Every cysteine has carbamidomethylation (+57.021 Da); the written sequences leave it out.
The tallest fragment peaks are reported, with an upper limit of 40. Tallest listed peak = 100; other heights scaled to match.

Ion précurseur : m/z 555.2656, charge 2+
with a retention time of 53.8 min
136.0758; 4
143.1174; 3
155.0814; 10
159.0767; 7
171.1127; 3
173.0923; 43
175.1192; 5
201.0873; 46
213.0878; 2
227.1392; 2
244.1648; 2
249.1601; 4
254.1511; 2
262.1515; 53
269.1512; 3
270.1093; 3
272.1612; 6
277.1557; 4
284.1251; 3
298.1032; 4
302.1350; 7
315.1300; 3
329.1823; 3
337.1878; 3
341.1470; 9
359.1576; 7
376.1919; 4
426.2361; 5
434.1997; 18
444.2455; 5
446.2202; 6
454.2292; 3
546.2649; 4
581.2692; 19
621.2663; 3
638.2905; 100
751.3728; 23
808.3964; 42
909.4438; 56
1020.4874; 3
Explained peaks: y(1)+ +R (175.12); y(2)+ +S (262.15); y(4)+ +GD (434.20); y(5)+ +F (581.27); y(6)+ +G (638.29); y(7)+ +L (751.37); y(7)++ (376.19); y(8)+ +G (808.40); y(9)+ +T (909.44); b(2)+ +AE (201.09); b(3)+ +T (302.14); b(4)+ +G (359.16); y(6)-NH3+ (621.27); y(9)-H2O++ (446.22); b(3)-H2O+ (284.13); b(4)-H2O+ (341.15); b(5)-H2O+ (454.23); a(2)+ (173.09); p-H2O++ (546.26); internal-GL-CO (143.12); internal-TG (159.08); internal-GL (171.11); internal-TGL-H2O (254.15); internal-TGL (272.16); internal-TGLG (329.18)
Interpretation: AETGLGFGDSR (near certain)
Mods: none
Formula: C46H72N14O18
Share of listed intensity explained: 89%
Cleavages seen: 8 of 10
Protein: Apolipoprotein B-100 (BV898_00099, A0A1W0XEP6)
Position in protein: 70-80
Species: Hypsibius exemplaris
Precursor neutral mass: 1108.517 Da
Order not fixed by the main ion series: A1-E2, G8-D9

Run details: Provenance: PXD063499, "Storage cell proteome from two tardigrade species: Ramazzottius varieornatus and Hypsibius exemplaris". Species in the dataset: Ramazzottius varieornatus and Hypsibius exemplaris. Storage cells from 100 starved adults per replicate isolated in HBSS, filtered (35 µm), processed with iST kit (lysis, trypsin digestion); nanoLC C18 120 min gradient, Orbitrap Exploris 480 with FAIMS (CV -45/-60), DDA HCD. Recorded for this sample: material: storage cells; treatment: starved 48 h. enzyme=trypsin. Measured on Orbitrap Exploris 480 (HCD).